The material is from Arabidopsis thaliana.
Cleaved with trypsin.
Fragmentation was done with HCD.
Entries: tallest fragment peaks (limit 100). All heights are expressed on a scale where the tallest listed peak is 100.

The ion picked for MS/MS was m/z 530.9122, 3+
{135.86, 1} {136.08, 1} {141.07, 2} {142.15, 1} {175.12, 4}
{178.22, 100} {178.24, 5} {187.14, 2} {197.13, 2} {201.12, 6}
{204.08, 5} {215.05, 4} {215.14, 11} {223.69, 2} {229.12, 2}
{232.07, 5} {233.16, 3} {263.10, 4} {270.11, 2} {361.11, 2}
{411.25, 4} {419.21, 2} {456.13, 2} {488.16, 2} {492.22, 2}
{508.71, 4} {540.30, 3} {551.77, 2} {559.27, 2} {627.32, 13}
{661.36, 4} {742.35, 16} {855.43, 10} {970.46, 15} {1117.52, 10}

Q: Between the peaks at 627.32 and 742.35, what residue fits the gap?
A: Observed 115.03, residue mass 115.03, matched to aspartate (D).

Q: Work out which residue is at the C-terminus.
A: R (arginine).

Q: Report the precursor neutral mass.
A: That works out to 1589.715 Da: (m/z − 1.00728) × 3.

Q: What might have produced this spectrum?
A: AC[Carbamidomethyl]EIFDLDSEHVR (prob. 99%)

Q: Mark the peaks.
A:
m/z 175.12: y1
m/z 204.08: a2
m/z 232.07: b2
m/z 361.11: b3
m/z 411.25: y3
m/z 419.21: y7-H2O²⁺
m/z 559.27: y9²⁺
m/z 627.32: y5
m/z 742.35: y6
m/z 855.43: y7
m/z 970.46: y8
m/z 1117.52: y9

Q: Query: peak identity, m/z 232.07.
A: You are looking at b2 at m/z 232.07, which corresponds to the first 2 residues (AC), charge 1+.

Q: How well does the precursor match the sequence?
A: The m/z should be 530.9121 in theory, so the error is +0.2 ppm.

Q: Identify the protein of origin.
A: Ubiquitin carboxyl-terminal hydrolase 5 (UBP5, O22207), residues 190 to 202 (not unique: other genes encoding it, 1).